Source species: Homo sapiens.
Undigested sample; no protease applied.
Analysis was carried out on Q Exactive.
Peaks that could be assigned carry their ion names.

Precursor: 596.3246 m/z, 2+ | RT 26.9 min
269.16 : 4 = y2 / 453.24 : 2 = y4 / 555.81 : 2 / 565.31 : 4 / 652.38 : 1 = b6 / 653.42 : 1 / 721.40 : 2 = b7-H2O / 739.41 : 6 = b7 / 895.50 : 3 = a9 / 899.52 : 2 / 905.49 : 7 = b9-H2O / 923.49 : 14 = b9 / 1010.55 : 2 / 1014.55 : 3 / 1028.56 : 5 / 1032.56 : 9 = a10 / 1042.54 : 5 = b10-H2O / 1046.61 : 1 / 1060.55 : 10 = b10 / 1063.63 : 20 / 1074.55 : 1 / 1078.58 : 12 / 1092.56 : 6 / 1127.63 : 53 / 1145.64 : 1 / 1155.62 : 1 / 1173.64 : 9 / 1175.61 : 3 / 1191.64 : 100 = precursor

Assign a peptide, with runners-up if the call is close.
LPRSPTSPSHL
Certainty: 0.99